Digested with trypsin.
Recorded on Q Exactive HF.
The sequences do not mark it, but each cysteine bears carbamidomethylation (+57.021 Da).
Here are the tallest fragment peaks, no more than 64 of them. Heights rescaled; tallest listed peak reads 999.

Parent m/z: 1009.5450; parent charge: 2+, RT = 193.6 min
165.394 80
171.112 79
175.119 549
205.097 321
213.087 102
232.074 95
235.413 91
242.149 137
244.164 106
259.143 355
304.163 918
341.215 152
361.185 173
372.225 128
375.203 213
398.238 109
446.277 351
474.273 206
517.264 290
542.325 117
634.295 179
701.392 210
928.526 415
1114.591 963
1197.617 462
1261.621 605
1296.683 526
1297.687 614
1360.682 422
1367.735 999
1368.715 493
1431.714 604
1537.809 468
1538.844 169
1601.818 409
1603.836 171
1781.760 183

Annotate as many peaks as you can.
IG internal	171.112
y(1)	175.119
b(2)	205.097
GLA internal	242.149
b(3)	304.163
GLAV internal	341.215
ALNV internal	398.238
a(5)	446.277
b(5)	474.273
y(4)	517.264
y(6)	701.392
y(8)	928.526
y(10)	1114.591
y(11)-CH4SO	1197.617
y(11)	1261.621
y(12)-CH4SO	1296.683
y(12)-CH4SO M+1	1297.687
y(12)	1360.682
y(13)	1431.714
y(15)	1601.818

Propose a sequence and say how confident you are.
FGVIGLAVM[Oxidation]GENLALNVER
Posterior probability: 95%
Runners-up: FGVIGLAVM[Oxidation]GENIALNVER - 5%

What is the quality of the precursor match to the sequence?
Since the calculated m/z is 1009.5406, the error works out to +4.4 ppm.